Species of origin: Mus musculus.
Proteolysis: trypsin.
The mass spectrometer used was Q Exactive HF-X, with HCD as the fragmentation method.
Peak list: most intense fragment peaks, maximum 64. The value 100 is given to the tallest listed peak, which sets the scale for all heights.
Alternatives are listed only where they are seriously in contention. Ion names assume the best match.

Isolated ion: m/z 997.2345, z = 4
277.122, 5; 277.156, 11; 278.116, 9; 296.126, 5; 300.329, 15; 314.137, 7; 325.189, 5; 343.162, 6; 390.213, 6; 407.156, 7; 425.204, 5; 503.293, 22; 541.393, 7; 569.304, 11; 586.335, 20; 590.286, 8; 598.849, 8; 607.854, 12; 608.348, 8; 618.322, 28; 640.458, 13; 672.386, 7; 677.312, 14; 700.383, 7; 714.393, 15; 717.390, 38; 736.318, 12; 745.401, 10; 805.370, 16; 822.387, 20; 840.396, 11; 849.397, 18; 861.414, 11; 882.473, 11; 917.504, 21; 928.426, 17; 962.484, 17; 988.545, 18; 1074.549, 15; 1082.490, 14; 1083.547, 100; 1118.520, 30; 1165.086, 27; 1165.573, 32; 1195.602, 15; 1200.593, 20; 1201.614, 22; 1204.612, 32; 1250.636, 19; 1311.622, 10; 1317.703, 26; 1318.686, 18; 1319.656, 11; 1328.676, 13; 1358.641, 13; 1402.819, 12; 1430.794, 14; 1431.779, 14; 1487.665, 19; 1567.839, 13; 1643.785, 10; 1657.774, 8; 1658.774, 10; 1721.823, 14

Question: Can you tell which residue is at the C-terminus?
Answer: Arginine, symbol R.

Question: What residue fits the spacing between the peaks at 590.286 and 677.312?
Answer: It works out to 87.026, which fits serine (S) (residue mass 87.032).

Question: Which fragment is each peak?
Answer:
y20^2+ 1083.547
y6 717.390
y11 1204.612
y5 618.322
y21^2+ 1165.086
y12 1317.703
y4 503.293
y8 917.504
y22^2+ 1200.593
b12 1487.665
y9 988.545
y20-H2O^2+ 1074.549
y13 1430.794
b6 677.312
y14 1567.839
b11 1358.641
y16^2+ 882.473
b2 277.156
b14 isotope 1658.774
int. NY 278.116
b5 590.286
b14 1657.774
int. NYE 407.156
int. PSE 314.137
y3 390.213
int. DLN 343.162
int. PSE-H2O 296.126

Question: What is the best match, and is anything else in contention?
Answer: LYPSESYLQNYEVAYPDCSPVHLISEASLVDLNTR
Confidence: near certain
Not ruled out: n/a

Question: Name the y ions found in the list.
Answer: y3, y4, y5, y6, y8, y9, y11, y12, y13, y14, y16, y20, y21 and y22.

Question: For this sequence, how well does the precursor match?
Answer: Calculated m/z 997.2346 implies an error of -0.1 ppm.